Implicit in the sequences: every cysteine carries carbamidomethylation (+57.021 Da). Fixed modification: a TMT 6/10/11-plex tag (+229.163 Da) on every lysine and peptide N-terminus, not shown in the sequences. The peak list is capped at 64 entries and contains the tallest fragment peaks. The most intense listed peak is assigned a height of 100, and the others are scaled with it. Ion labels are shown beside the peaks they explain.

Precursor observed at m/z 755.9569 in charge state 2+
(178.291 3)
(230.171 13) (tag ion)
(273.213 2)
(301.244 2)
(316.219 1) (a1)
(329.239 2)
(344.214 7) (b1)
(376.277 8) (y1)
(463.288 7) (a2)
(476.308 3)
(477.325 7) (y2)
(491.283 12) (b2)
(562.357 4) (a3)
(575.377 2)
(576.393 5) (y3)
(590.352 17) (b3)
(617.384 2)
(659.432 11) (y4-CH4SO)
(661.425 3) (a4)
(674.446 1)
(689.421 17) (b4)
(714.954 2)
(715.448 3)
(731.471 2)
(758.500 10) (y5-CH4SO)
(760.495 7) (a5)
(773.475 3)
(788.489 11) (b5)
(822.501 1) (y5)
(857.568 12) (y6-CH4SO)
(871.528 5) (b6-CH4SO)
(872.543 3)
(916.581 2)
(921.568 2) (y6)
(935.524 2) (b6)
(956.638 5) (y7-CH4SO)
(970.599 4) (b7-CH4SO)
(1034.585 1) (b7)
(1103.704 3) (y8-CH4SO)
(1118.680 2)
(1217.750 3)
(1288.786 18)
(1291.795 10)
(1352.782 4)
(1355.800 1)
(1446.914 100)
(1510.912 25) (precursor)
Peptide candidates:
* NFVVVM(+15.99)VTK | 0.99
Error: -0.1 ppm
Share of listed intensity explained: 54%
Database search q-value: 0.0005
Neutral mass: 1509.899 Da

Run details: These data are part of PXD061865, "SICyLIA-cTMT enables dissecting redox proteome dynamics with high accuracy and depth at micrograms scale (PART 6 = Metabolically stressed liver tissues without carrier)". Sample from Mus musculus. Liver lysed in SDS buffer with light IAA; reversible oxidations reduced with DTT and alkylated with heavy IAA; TCA precipitation, Lys-C/trypsin digestion, TMT labelling, high-pH reverse-phase fractionation, nano-LC-MS/MS on Orbitrap Fusion Lumos; MaxQuant. Experimental condition: strain: C57BL/6J background; material: liver; tmt channels: wild type and ob/ob mouse livers. Digestion of the proteins employed trypsin. Acquisition instrument: Orbitrap Fusion Lumos. Note that fragments of known charge are reported as if singly charged.